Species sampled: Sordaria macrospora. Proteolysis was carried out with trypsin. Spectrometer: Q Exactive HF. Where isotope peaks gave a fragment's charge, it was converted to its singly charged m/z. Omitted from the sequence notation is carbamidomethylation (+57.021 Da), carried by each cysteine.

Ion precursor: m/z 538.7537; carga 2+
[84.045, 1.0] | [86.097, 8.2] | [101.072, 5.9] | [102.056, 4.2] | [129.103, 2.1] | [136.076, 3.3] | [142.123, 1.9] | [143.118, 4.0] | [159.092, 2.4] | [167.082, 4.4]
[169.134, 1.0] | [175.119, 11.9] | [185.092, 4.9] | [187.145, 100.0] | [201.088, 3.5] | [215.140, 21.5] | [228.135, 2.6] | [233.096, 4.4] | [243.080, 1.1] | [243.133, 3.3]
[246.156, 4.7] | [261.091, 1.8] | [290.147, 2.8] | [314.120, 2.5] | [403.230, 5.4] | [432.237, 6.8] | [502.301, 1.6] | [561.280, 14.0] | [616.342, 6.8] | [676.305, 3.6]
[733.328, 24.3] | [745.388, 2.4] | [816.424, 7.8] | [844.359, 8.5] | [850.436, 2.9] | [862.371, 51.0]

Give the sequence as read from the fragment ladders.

Given a precursor m/z of 538.7537 and a charge of 2+, the neutral mass equals 1075.493 Da.

y ladder from the C-terminus, baseline water + proton = 19.018:
y1 175.119: +156.101 = R
y2 290.147: +115.028 = D
y3 403.230: +113.083 = L/I
y4 502.301: +99.071 = V
y5 616.342: +114.041 = N
y6 745.388: +129.046 = E
y7 816.424: +71.036 = A
Whole peptide (MH+) minus the last y ion: 260.08 = a gap that fits E + M (order open)

So far the sequence reads [260.08]AENVLDR, with masses in place of the unread parts. L stands for leucine or isoleucine, which have the same mass.

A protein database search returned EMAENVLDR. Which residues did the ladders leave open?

260.08: EM, 260.083 by calculation
Its calculated mass is 1075.497 Da, and the precursor gives 1075.493.

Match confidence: 0.99
Annotation: 175.119: y1, 290.147: y2, 403.230: y3, 502.301: y4, 616.342: y5, 745.388: y6, 816.424: y7, 261.091: b2, 243.080: b2-H2O, 314.120: b3-H2O, 102.056: a1, 233.096: a2, 84.045: E-H2O immonium, 86.097: L/I immonium